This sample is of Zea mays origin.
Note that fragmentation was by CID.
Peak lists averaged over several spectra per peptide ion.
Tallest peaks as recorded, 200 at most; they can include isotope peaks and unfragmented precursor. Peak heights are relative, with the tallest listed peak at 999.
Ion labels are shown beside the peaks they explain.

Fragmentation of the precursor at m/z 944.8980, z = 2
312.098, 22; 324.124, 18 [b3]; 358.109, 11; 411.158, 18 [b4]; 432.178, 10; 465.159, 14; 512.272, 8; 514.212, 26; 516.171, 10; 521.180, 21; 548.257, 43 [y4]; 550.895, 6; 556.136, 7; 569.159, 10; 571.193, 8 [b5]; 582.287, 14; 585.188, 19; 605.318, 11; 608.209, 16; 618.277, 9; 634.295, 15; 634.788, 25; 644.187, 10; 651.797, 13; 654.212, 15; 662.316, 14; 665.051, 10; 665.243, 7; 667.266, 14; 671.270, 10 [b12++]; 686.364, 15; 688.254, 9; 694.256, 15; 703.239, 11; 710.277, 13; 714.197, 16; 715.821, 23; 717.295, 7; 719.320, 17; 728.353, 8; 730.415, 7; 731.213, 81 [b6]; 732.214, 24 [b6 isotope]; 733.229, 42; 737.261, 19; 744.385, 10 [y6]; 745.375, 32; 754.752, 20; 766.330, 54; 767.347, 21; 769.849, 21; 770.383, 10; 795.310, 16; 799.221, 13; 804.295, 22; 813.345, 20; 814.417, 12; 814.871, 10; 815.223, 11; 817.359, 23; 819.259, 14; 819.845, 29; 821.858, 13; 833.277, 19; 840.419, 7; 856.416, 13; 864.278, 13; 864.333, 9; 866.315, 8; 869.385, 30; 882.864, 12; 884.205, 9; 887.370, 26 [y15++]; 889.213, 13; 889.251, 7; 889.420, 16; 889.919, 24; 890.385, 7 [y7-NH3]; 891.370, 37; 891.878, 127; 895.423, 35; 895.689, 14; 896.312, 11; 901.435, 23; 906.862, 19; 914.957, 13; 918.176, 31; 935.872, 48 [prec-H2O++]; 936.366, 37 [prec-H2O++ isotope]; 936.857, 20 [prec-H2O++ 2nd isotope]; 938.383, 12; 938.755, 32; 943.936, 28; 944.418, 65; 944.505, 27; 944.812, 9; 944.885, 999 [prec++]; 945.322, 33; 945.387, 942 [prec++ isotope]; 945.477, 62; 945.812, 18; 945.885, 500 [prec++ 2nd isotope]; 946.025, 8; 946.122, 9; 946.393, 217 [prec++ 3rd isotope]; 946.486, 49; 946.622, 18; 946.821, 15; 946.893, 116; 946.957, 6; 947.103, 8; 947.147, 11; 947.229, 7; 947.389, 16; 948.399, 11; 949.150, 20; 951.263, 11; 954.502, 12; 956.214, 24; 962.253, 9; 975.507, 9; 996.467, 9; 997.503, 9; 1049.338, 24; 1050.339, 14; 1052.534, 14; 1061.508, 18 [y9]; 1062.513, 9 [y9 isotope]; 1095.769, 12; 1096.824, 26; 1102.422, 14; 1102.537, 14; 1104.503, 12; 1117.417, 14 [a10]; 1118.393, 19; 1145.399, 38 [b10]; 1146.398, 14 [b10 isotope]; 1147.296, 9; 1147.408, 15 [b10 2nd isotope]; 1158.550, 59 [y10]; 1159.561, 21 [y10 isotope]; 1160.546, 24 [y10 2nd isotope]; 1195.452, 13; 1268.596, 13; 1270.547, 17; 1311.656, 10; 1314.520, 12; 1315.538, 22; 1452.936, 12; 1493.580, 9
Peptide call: DHASC[+57.0215]C[+57.0215]PPGYPVC[+57.0215]NVR
Est. probability: 0.90
Molecular formula: C77H117N25O25S3 | Bonds covered: 8 of 15